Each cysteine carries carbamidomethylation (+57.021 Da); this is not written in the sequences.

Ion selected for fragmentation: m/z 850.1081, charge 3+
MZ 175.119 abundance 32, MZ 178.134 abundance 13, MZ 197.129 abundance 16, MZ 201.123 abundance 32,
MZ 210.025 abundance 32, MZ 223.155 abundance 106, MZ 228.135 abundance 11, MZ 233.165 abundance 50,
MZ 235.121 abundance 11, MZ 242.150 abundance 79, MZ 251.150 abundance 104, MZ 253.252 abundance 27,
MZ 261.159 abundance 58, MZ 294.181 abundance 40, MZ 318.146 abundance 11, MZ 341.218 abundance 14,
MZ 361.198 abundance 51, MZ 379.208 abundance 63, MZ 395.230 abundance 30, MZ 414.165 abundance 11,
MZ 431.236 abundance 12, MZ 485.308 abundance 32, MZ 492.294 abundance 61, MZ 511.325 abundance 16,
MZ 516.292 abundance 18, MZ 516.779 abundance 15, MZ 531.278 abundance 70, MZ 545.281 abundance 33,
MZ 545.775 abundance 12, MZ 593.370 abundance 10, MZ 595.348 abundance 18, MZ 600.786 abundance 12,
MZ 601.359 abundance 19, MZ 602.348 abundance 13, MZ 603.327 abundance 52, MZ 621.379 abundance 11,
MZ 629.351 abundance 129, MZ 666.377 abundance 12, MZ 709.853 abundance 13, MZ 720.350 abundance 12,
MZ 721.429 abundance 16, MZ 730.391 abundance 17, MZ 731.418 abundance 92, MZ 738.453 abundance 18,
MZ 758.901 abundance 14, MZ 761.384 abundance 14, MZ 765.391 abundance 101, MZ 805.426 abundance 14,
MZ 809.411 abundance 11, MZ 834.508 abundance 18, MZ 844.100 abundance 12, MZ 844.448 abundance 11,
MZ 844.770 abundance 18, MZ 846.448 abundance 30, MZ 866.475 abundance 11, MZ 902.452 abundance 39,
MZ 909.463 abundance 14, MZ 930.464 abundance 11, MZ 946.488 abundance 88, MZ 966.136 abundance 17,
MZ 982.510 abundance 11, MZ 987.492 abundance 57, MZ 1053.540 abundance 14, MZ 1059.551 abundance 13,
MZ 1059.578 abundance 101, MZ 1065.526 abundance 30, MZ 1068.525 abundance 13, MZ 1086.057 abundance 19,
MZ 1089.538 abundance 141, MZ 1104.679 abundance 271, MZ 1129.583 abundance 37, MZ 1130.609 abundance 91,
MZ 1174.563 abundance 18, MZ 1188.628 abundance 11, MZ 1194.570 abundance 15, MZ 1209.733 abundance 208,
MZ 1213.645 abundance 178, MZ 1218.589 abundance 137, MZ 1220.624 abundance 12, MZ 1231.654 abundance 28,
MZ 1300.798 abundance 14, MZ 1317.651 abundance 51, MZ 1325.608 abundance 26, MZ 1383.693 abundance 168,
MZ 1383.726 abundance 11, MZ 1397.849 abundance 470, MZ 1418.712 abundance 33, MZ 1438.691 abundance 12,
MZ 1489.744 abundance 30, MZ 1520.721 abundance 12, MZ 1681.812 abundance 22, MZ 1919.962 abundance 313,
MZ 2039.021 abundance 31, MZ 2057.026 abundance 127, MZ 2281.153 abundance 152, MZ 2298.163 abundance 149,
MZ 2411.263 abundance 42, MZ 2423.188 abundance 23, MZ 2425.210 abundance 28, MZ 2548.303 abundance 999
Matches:
1) HIQLHPYGLATVEGWDKWLER (prob. 0.99)
Modifications: none | Precursor error: +0.1 ppm | Matched intensity: 61% | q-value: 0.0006 | Protein: UspA domain-containing protein (NEMVEDRAFT_v1g237392, A7SNQ5) | Protein positions: 50-70 | Species: Nematostella vectensis | Stretches of unproven order: P6-G8, W18-E20
Fragment annotation: 175.12 -> y1, 603.33 -> y4, 731.42 -> y5, 846.45 -> y6, 1089.54 -> y8, 545.28 -> y8++, 1218.59 -> y9, 1317.65 -> y10, 1418.71 -> y11, 709.85 -> y11++, 1489.74 -> y12, 1919.96 -> y16, 2057.03 -> y17, 2298.16 -> y19, 2411.26 -> y20, 251.15 -> b2, 379.21 -> b3, 492.29 -> b4, 629.35 -> b5, 946.49 -> b8, 1059.58 -> b9, 1130.61 -> b10, 1231.65 -> b11, 730.39 -> b13++, 758.90 -> b14++, 909.46 -> b16++, 600.79 -> y9-H2O++, 2039.02 -> y17-H2O, 2281.15 -> y19-NH3, 361.20 -> b3-H2O, 1213.65 -> b11-H2O, 223.16 -> a2, 601.36 -> a5, 844.10 -> precursor-H2O+++, 2548.30 -> precursor, 201.12 -> internal-TV, 235.12 -> internal-HP, 242.15 -> internal-IQ, 318.15 -> internal-PYG

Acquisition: Species sampled: Nematostella vectensis. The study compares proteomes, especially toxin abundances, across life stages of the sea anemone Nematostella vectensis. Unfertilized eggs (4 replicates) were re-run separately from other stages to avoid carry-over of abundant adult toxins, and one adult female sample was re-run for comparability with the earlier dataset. Digest: trypsin. The instrument in this experiment was Q Exactive. Fragment peaks have been charge-reduced to 1+ wherever their charge could be determined.